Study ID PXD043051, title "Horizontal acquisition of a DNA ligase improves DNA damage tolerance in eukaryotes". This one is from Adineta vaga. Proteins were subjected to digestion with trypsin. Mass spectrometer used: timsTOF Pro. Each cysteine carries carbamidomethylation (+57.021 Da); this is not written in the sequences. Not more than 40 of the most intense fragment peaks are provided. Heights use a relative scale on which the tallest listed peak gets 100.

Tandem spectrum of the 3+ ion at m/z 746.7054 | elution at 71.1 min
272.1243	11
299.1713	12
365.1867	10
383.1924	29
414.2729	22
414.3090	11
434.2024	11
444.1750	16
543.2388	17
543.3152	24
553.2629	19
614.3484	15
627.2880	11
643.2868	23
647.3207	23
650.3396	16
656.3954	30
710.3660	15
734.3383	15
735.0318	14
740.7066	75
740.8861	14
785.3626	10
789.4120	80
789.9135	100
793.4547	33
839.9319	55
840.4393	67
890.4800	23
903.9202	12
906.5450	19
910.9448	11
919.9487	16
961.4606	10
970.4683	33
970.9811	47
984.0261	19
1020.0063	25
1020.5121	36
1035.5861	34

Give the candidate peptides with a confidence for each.
QAVTCTPCWVEIHLEGPLK, 99%

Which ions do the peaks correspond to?
| m/z | ion |
|---|---|
| 414.27 | y4 |
| 543.32 | y5 |
| 656.40 | y6 |
| 793.45 | y7 |
| 906.55 | y8 |
| 1035.59 | y9 |
| 740.89 | y12²⁺ |
| 789.41 | y13²⁺ |
| 839.93 | y14²⁺ |
| 919.95 | y15²⁺ |
| 970.47 | y16²⁺ |
| 647.32 | y16³⁺ |
| 1020.01 | y17²⁺ |
| 299.17 | b3 |
| 910.94 | y15-H2O²⁺ |
| 961.46 | y16-H2O²⁺ |
| 383.19 | b4-NH3 |
| 643.29 | b6-H2O |
| 903.92 | b15-H2O²⁺ |
| 740.71 | precursor-H2O³⁺ |
| 543.24 | internal PCWV |
| 785.36 | internal PCWVEI |
| 789.91 | y13²⁺ isotope |
| 840.44 | y14²⁺ isotope |
| 1020.51 | y17²⁺ isotope |